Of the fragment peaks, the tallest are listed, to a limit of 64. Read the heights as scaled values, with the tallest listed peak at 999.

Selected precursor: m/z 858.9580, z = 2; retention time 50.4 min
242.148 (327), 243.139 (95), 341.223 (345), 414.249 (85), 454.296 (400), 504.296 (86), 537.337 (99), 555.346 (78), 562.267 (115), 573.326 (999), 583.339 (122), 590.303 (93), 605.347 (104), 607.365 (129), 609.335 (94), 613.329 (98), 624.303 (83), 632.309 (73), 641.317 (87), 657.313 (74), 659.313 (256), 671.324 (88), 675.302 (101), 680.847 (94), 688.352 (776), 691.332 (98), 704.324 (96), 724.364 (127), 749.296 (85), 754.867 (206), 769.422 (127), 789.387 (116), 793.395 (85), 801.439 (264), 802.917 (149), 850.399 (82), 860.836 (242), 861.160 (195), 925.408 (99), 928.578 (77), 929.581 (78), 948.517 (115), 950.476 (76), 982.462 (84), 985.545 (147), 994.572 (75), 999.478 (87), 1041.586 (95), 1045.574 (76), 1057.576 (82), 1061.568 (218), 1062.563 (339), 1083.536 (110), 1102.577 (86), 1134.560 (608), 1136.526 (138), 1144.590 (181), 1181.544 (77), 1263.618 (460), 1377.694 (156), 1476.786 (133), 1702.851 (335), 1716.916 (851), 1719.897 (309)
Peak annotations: 573.326 is y5, 1716.916 is precursor, 688.352 is y6, 1134.560 is y10, 1263.618 is y11, 454.296 is b4, 341.223 is b3, 242.148 is b2, 801.439 is y7, 1144.590 is b10, 769.422 is b7, 583.339 is b5, 948.517 is y8, 671.324 is y6-NH3, 793.395 is y14-H2O++, 632.309 is y11++
Possible peptides:
  IQVIEADFLDPESLK 99%
Modified residues: none | Formula: C78H125N17O26 | Share of listed intensity explained: 49% | Bond coverage: 8 of 14 | Protein match: Male sterility C-terminal domain protein (Fjoh_3741, A5FDG4) | Precursor neutral mass: 1715.901 Da | Order not fixed by the main ion series: I1-Q2, A6-D7, P11-K15

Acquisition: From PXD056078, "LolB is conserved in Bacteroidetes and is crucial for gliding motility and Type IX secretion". The sample is from Flavobacterium johnsoniae. Peptides were generated by digestion with trypsin. Run on timsTOF Pro.